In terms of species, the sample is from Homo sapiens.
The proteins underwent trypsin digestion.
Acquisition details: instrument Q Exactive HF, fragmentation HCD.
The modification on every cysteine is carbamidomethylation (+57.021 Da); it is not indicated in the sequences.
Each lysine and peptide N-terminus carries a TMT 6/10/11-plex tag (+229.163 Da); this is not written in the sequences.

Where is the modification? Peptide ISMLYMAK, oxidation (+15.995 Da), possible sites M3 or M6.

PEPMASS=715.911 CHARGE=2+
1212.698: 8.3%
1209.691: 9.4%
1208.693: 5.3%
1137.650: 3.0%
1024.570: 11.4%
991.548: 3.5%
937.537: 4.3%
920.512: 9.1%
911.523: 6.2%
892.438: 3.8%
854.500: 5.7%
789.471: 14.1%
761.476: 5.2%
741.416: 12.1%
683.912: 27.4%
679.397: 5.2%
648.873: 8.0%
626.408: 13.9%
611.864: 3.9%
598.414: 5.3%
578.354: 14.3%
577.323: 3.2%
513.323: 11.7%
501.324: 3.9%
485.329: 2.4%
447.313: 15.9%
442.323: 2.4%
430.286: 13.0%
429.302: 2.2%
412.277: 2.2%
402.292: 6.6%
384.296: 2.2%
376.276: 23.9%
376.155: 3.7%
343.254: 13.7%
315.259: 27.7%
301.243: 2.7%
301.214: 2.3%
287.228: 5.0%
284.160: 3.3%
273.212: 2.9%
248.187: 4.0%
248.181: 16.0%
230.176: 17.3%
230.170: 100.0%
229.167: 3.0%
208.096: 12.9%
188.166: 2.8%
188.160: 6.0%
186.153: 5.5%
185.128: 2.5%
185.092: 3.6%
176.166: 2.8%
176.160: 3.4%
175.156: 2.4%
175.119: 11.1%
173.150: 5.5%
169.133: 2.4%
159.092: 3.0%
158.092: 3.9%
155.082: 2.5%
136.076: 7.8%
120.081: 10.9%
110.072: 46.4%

It sits on M3: ISM[+15.9949]LYMAK. Evidence: y3+ at 578.354, y4+ at 741.416 and y5+ at 854.500. Fits M3. Does not fit M6.

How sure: very high, 99%
Peak labels: 136.076 (Y immonium), 230.170 (whole tag), 315.259 (a1+), 343.254 (b1+), 376.276 (y1+), 402.292 (a2+), 412.277 (b2-H2O+), 429.302 (y2-H2O+), 430.286 (b2+), 447.313 (y2+), 513.323 (b3-CH4SO+), 577.323 (b3+), 578.354 (y3+), 626.408 (b4-CH4SO+), 683.912 (prec-CH4SO++), 741.416 (y4+), 789.471 (b5-CH4SO+), 854.500 (y5+), 920.512 (b6-CH4SO+), 937.537 (y6-CH4SO+), 991.548 (b7-CH4SO+), 1024.570 (y7-CH4SO+)